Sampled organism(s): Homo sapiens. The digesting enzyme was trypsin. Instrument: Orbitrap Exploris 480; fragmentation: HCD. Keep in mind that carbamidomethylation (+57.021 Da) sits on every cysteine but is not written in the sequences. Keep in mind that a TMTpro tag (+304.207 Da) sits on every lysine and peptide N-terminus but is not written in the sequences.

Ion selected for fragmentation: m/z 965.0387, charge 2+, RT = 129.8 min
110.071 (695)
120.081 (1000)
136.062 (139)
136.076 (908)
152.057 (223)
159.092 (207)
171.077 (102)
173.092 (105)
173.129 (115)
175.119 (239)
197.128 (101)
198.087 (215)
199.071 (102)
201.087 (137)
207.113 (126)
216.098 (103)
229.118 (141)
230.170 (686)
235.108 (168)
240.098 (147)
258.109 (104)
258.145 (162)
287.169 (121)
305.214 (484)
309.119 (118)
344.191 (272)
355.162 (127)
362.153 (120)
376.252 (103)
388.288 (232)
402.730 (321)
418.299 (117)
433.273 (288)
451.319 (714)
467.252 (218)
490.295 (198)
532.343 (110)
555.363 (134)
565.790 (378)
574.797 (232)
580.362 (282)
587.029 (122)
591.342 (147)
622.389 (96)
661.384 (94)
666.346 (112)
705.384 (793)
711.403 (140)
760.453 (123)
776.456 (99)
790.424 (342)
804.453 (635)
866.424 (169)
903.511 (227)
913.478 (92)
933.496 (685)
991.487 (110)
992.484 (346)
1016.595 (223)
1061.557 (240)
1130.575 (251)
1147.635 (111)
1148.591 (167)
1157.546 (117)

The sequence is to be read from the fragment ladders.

At charge 2+, a precursor m/z of 965.0387 gives a neutral mass of 1928.063 Da.

y ladder, starting at 19.018 for water plus a proton, read from the C-terminus:
y1 451.319: +432.301 = K(+304.21)
y2 580.362: +129.043 = E
y3 711.403: +131.041 = M
y5 913.478: +202.075 = a gap (could be A + M, or D + S, in either order)
Difference between MH+ and the last y ion: 1015.59 = a gap, not read here

b ladder (N-terminus first), start = proton (1.007):
b1 433.273: +432.266 = Q with the terminal +304.21
b2 532.343: +99.070 = V
b3 661.384: +129.041 = E
b4 790.424: +129.040 = E
b5 903.511: +113.087 = L/I
b6 1016.595: +113.084 = L/I
b7 1147.635: +131.040 = M

The complement of y 711.403 lies 71.04 from b 1147.635: A

The matching sequence is QVEELLMAMEK, which has a calculated mass of 1928.061 Da. Caveat: nothing in these steps tells L from I.

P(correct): 99%
Marked peaks: [(451.319, "y1+"), (305.214, "cleaved tag"), (790.424, "b4+"), (433.273, "b1+"), (580.362, "y2+"), (903.511, "b5+"), (1016.595, "b6+"), (711.403, "y3+"), (1147.635, "b7+"), (532.343, "b2+"), (661.384, "b3+"), (913.478, "y5+")]